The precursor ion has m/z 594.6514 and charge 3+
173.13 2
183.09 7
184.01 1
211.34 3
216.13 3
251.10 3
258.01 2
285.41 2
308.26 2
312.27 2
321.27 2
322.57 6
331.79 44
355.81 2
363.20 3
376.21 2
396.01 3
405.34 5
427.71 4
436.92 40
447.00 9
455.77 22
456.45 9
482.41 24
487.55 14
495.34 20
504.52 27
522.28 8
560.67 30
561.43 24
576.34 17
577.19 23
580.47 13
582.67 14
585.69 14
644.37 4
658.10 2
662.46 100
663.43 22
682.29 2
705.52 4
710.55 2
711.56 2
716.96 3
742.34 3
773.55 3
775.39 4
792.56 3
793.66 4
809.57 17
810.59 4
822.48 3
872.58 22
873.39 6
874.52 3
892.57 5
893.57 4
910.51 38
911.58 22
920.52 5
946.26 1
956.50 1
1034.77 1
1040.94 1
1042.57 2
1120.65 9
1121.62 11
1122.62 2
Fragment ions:
- 662.46: y6
- 331.79: y6^2+
- 436.92: y8^2+
- 910.51: b8
- 560.67: b10^2+
- 504.52: b9^2+
- 911.58: b8 isotope
- 872.58: y8
- 455.77: b8^2+
- 663.43: y6 isotope
- 495.34: b9-H2O^2+
- 809.57: b7
- 487.55: y9^2+
- 1120.65: b10
- 447.00: b8-H2O^2+
- 873.39: y8 isotope
- 405.34: b7^2+
- 892.57: b8-H2O
- 775.39: y7
- 793.66: y14^2+
- 810.59: b7 isotope
- 792.56: b7-NH3
- 363.20: y3
- 355.81: b6^2+
Candidate: [Delta:H(2)C(2)]-IGRIEDVTPIPSDSTR, probability 0.35 / something unlisted, probability 0.65
Precursor neutral mass: 1780.932 Da

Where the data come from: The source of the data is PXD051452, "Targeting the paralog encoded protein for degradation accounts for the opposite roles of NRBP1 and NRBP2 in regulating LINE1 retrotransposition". Material from Homo sapiens was analysed. Experimental condition: strain: MCF-7; material: cells; extract: immunoprecipitate, in-gel trypsin digest. Enzymatic digestion was performed using trypsin. Fragment m/z values are accurate only to about 0.5.